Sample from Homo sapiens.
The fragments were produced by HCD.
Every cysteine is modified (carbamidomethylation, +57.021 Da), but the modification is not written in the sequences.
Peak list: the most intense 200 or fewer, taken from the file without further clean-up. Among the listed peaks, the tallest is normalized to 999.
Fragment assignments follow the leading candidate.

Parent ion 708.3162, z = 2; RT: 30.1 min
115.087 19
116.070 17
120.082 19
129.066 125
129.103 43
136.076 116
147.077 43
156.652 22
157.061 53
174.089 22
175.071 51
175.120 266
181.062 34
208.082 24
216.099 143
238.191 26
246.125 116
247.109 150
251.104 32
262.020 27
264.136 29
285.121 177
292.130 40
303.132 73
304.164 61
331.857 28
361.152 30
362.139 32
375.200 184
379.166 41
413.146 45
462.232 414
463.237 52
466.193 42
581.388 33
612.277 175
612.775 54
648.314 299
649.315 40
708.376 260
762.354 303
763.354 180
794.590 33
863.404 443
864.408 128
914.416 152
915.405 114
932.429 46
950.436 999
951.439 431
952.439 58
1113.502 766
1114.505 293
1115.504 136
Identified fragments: 175.120 [y1 +R]; 304.164 [y2 +E]; 375.200 [y3 +A]; 462.232 [y4 +S]; 648.314 [y5 +W]; 762.354 [y6 +N]; 863.404 [y7 +T]; 950.436 [y8 +S]; 1113.502 [y9 +Y]; 175.071 [b2 +SS]; 303.132 [b3 +Q]; 466.193 [b4 +Y]; 932.429 [y8-H2O]; 612.277 [y10-H2O++]; 157.061 [b2-H2O]; 285.121 [b3-H2O]; 147.077 [a2]; 216.099 [SQ internal]; 251.104 [YS internal]; 264.136 [QY-CO internal]; 292.130 [QY internal]; 361.152 [SQY-H2O internal]; 379.166 [SQY internal]; 136.076 [immonium Y]; 463.237 [y4 M+1]; 612.775 [y10-H2O++ M+1]; 649.315 [y5 M+1]; 763.354 [y6 M+1]; 864.408 [y7 M+1]; 951.439 [y8 M+1]; 952.439 [y8 M+2]; 1114.505 [y9 M+1]; 1115.504 [y9 M+2]
Likeliest peptide: SSQYSTNWSAER, 99%
Modified residues: none; Molecular formula: C59H86N18O23; Error: +4.6 ppm; Intensity explained: 82%; From protein: Neuropilin-1 (NRP1, O14786); Protein positions: 294-305; Organism: Homo sapiens; Precursor neutral mass: 1414.618 Da; Stretches of unproven order: none